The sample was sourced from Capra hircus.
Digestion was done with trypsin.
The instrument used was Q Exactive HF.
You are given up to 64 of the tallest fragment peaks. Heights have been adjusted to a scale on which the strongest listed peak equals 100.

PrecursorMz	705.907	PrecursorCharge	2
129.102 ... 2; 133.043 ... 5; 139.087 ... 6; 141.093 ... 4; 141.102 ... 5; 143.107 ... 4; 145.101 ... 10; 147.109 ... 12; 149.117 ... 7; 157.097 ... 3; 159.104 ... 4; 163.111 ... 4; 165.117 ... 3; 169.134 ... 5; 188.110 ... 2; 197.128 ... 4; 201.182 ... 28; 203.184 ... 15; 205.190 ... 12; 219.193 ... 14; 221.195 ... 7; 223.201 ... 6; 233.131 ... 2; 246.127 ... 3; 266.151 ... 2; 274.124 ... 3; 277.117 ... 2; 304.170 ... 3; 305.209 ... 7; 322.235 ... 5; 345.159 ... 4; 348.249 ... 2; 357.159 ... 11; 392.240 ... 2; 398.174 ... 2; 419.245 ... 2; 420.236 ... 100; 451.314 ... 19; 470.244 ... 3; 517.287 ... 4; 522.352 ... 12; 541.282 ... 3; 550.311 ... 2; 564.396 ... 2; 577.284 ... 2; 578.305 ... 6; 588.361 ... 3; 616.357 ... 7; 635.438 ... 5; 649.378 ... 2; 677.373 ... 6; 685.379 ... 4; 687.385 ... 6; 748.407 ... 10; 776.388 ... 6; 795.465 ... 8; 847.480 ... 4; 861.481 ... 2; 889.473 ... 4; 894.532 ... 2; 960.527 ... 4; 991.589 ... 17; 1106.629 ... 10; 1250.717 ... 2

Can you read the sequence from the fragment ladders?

The precursor ion at m/z 705.907 carries charge 2+, so its neutral mass is 1409.799 Da.

From a start of water plus a proton (19.018), the y ions read from the C-terminal end:
y1 451.314: +432.296 = K(+304.21)
y2 522.352: +71.038 = A
y3 635.438: +113.086 = L/I
y4 795.465: +160.027 = C(+57.02)
y5 894.532: +99.067 = V
y6 991.589: +97.057 = P
Final y -> MH+: 419.22 = D with the terminal +304.21

b series, N-terminal end first, starting from the mass of a proton (1.007):
b1 420.236: +419.229 = D with the terminal +304.21
b2 517.287: +97.051 = P
b3 616.357: +99.070 = V
b4 776.388: +160.031 = C(+57.02)
b5 889.473: +113.085 = L/I
Mass difference, last b ion to MH+ minus H2O: 503.32 = a gap, perhaps A + K(+304.21)

Peptide matched to the spectrum: [+304.2054]-DPVC[+57.0215]LAK[+304.2054], computed mass 1409.816 Da. The mass differences alone cannot distinguish L from I.

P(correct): 0.90
Ion assignments: 451.314 = y1, 522.352 = y2, 635.438 = y3, 795.465 = y4, 894.532 = y5, 991.589 = y6, 420.236 = b1, 517.287 = b2, 616.357 = b3, 776.388 = b4, 889.473 = b5, 392.240 = a1, 588.361 = a3, 861.481 = a5, 169.134 = int(PV-CO), 197.128 = int(PV), 345.159 = int(C[+57.0215]LA), 357.159 = int(PVC[+57.0215]), 133.043 = immonium C(cam), 305.209 = intact tag